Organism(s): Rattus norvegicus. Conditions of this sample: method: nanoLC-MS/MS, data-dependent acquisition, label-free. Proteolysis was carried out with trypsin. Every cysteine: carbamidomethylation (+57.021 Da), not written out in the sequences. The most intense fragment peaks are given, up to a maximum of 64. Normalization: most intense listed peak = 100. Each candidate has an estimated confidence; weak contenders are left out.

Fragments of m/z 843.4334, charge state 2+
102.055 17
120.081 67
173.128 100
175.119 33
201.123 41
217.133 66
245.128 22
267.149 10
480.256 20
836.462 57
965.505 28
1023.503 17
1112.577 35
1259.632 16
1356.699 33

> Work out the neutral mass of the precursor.
1684.852 Da, the result of (m/z minus 1.00728) times 2.

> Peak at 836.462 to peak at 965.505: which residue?
It works out to 129.043, which fits glutamate (E) (residue mass 129.043).

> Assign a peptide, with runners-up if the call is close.
* SLEPFFEGYLNTLR [secure]

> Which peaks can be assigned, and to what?
102.06 imm(E) | 120.08 imm(F) | 173.13 a2 | 175.12 y1 | 201.12 b2 | 217.13 PF-CO internal | 245.13 PF internal | 836.46 y7 | 965.51 y8 | 1112.58 y9 | 1259.63 y10 | 1356.70 y11

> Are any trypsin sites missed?
It has none.

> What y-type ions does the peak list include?
y1, y7, y8, y9, y10 and y11.

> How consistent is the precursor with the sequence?
Taking 843.4303 as the calculated m/z, the error equals +3.7 ppm.

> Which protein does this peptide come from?
Keratin 79 (Krt79, A0A0G2JW69), residues 159 to 172.